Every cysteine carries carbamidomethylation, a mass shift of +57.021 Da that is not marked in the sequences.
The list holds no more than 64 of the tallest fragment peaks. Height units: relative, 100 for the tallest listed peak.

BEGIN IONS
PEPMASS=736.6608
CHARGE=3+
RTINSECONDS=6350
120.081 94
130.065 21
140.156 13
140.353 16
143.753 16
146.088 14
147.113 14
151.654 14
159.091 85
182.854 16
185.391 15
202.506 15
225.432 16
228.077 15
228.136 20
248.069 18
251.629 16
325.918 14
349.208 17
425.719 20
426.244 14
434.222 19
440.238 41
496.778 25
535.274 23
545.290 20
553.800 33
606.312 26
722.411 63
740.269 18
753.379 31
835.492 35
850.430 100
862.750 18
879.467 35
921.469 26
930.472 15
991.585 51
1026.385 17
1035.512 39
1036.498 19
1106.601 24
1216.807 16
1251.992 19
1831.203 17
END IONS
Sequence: SCSTFEQWFNAPFATTGEK (confident, 99%)
Modified residues: only the fixed ones | Molecular formula: C99H138N24O32S | Calculated monoisotopic mass: 2206.9630 Da | Mass error: -1.1 ppm | Share of listed intensity explained: 41% | From protein: ATP-dependent helicase brm (LOC113492515, A0A7E5VBY5) | Order not shown by the fragments: S1-C2, S3-F9, T16-E18
Matched peaks: 120.081 (immonium F); 147.113 (y1); 159.091 (immonium W); 248.069 (b2); 425.719 (y8²⁺); 434.222 (y4); 535.274 (y5); 606.312 (y6); 753.379 (y7); 850.430 (y8); 921.469 (y9); 1035.512 (y10)

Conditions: Species: Trichoplusia ni. Experimental condition: strain: High Five cells; material: purified recombinant human UBR4/KCMF1/CALM1 complex with copurified insect proteins; extract: HisTrap affinity and size-exclusion purification. Cleaved with trypsin. MS2 spectra: HCD, acquired on Orbitrap Exploris 480.